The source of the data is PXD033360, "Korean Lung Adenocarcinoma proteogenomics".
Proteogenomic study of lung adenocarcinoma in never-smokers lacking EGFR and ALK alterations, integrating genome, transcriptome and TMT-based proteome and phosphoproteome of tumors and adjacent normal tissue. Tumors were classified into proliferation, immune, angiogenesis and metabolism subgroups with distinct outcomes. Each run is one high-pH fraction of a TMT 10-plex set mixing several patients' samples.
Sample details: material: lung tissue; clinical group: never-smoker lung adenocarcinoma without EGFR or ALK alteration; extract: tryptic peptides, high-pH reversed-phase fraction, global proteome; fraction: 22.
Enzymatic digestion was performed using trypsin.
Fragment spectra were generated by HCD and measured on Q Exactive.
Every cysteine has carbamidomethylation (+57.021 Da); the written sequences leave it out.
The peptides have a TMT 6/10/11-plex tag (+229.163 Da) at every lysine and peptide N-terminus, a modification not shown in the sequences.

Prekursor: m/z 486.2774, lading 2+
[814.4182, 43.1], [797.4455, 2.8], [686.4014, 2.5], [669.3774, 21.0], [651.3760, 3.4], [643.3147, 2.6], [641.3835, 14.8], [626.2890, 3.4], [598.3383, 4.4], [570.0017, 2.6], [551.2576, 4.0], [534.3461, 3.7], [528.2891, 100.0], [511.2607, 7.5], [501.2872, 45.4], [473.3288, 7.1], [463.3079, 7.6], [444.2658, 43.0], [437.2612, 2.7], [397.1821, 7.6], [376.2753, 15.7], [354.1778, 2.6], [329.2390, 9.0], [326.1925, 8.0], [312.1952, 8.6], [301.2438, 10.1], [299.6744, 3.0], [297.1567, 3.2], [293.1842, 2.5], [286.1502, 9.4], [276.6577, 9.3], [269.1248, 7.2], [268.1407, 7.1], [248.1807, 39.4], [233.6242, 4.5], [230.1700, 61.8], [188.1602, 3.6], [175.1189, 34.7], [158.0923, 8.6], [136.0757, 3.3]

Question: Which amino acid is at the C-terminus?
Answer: R = arginine.

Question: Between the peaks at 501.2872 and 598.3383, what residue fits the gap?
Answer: A gap of 97.0511 fits proline (P), residue mass 97.0528.

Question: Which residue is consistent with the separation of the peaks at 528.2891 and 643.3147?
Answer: Observed 115.0256, residue mass 115.0269, matched to aspartate (D).

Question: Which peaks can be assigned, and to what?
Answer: {"y5": 528.2891, "cleaved tag": 230.1700, "b3": 501.2872, "b2": 444.2658, "y1": 175.1189, "b5": 669.3774, "a5": 641.3835, "a1": 301.2438, "y2-NH3": 286.1502, "b1": 329.2390, "y1-NH3": 158.0923, "y5-NH3": 511.2607, "b4": 598.3383, "y6-NH3": 626.2890, "internal PAQ": 297.1567, "y6": 643.3147, "internal GPAQ": 354.1778}

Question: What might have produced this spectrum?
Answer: VDGPAQR
Conf.: very high

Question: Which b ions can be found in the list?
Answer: b1, b2, b3, b4 and b5.

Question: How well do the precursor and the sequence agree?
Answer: theoretical_mz=486.2772; error=+0.4 ppm.

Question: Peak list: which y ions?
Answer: y1, y5 and y6.